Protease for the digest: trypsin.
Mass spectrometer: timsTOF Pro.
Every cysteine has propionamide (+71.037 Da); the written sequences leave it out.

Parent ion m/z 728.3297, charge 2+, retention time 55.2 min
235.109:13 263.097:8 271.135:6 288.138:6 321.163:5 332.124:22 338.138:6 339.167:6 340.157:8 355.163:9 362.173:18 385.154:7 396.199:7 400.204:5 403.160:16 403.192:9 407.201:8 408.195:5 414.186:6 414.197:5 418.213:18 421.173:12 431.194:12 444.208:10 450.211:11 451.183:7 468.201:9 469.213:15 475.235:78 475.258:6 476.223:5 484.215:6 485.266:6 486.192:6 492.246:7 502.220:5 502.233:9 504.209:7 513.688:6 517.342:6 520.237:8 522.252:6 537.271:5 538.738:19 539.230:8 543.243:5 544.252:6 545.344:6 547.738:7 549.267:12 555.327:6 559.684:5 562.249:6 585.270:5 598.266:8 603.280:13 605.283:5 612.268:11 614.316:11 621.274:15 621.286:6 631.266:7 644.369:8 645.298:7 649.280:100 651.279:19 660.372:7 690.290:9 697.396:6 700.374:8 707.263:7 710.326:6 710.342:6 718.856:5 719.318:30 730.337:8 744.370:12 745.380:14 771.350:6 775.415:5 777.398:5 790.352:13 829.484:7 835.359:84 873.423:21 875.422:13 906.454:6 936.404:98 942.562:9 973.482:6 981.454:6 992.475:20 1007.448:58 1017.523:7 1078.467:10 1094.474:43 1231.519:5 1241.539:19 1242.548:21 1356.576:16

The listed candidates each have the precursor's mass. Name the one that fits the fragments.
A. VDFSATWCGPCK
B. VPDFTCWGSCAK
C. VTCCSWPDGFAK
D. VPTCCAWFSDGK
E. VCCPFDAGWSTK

Select A (VDFSATWCGPCK). Tally of matched b and y ions: 15 for A, 1 for B, 2 for C, 1 for D and 1 for E.

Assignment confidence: 0.99
Assigned peaks: 321.163 (y2 +CK), 418.213 (y3 +P), 475.235 (y4 +G), 649.280 (y5 +C), 835.359 (y6 +W), 936.404 (y7 +T), 1007.448 (y8 +A), 1094.474 (y9 +S), 547.738 (y9^2+), 1241.539 (y10 +F), 621.274 (y10^2+), 1356.576 (y11 +D), 362.173 (b3 +VDF), 520.237 (b5 +SA), 621.286 (b6 +T), 400.204 (y3-H2O), 538.738 (y9-H2O^2+), 539.230 (y9-NH3^2+), 612.268 (y10-H2O^2+), 431.194 (b4-H2O), 502.233 (b5-H2O), 603.280 (b6-H2O), 492.246 (a5), 719.318 (prec-H2O^2+), 235.109 (int. FS), 421.173 (int. DFSA), 1242.548 (y10 isotope)